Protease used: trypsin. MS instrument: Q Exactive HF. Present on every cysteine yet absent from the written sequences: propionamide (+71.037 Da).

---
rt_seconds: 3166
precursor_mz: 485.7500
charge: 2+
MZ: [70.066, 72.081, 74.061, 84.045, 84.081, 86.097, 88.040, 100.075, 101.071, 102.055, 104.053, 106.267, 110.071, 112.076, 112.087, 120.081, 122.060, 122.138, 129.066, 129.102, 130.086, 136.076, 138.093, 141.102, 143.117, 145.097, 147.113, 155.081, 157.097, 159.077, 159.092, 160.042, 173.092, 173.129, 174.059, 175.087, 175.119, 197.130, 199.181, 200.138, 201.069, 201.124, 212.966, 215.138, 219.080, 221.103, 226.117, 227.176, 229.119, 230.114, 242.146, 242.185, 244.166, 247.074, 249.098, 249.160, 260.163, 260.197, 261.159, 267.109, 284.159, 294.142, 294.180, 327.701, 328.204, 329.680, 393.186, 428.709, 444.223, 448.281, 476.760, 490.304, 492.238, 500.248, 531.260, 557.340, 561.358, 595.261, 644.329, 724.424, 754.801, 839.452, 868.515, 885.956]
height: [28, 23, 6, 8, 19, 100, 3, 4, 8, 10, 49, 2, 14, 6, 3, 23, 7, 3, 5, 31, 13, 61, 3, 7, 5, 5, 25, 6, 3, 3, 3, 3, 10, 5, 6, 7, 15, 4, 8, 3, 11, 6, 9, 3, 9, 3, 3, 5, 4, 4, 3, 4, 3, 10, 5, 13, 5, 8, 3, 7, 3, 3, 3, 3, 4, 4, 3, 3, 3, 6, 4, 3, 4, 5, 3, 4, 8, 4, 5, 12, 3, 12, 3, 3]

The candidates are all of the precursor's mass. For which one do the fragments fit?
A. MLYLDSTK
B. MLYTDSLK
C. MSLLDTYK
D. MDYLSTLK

Which one? D, MDYLSTLK.

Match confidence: 0.99
Interpreted peaks:
74.061: Imm-T
84.081: Imm-K-NH3
86.097: Imm-L/I
88.040: Imm-D
104.053: Imm-M
129.102: y1-H2O
130.086: y1-NH3
136.076: Imm-Y
147.113: y1
173.129: internal-LS-CO
197.130: internal-TL-H2O
201.124: internal-LS
215.138: internal-TL
219.080: a2
242.185: y2-H2O
247.074: b2
260.197: y2
448.281: y4
561.358: y5
724.424: y6
839.452: y7